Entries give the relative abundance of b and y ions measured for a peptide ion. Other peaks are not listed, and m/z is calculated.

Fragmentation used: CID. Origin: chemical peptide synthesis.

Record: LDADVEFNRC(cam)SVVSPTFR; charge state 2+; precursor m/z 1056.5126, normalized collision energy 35
322.187 : 1 = y2
415.182 : 1 = b4
423.235 : 1 = y3
514.251 : 1 = b5
520.288 : 3 = y4
604.814 : 1 = y10^2+
607.320 : 5 = y5
643.293 : 1 = b6
654.288 : 1 = b11^2+
661.835 : 1 = y11^2+
703.822 : 1 = b12^2+
706.388 : 3 = y6
735.370 : 12 = y12^2+
753.356 : 1 = b13^2+
790.362 : 1 = b7
796.872 : 1 = b14^2+
799.891 : 3 = y13^2+
805.457 : 2 = y7
845.399 : 1 = b15^2+
849.425 : 76 = y14^2+
892.489 : 4 = y8
904.405 : 1 = b8
906.939 : 2 = y15^2+
942.457 : 100 = y16^2+
969.457 : 2 = b17^2+
999.971 : 2 = y17^2+
1052.519 : 1 = y9
1060.506 : 1 = b9
1208.620 : 1 = y10
1220.536 : 1 = b10
1307.568 : 1 = b11
1322.663 : 1 = y11
1406.637 : 1 = b12
1469.732 : 1 = y12
1505.705 : 4 = b13
1592.737 : 3 = b14
1598.774 : 1 = y13
1697.843 : 1 = y14
1790.838 : 1 = b16
1937.906 : 2 = b17

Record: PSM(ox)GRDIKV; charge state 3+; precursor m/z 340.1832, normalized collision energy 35
118.086 : 10 = y1
123.594 : 1 = y2^2+
185.092 : 6 = b2
237.650 : 1 = y4^2+
246.181 : 4 = y2
273.129 : 2 = b5^2+
315.700 : 1 = y5^2+
330.642 : 98 = b6^2+
344.211 : 1 = y6^2+
359.265 : 31 = y3
387.184 : 14 = b7^2+
389.149 : 1 = b4
417.729 : 12 = y7^2+
451.232 : 75 = b8^2+
461.245 : 100 = y8^2+
474.292 : 1 = y4
545.250 : 1 = b5
660.277 : 12 = b6
687.415 : 1 = y6
773.361 : 2 = b7

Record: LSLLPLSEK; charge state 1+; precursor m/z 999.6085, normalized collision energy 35
314.207 : 1 = b3
363.187 : 8 = y3
427.292 : 9 = b4
476.271 : 2 = y4
524.344 : 3 = b5
573.324 : 100 = y5
637.428 : 2 = b6
686.408 : 11 = y6
724.460 : 1 = b7
799.492 : 9 = y7
853.503 : 4 = b8
886.524 : 3 = y8

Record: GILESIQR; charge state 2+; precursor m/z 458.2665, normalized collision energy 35
171.113 : 18 = b2
175.119 : 10 = y1
284.197 : 23 = b3
303.178 : 17 = y2
373.214 : 100 = y6^2+
413.239 : 22 = b4
416.262 : 12 = y3
429.756 : 1 = y7^2+
500.271 : 8 = b5
503.294 : 42 = y4
613.356 : 12 = b6
632.336 : 62 = y5
741.414 : 15 = b7
745.420 : 72 = y6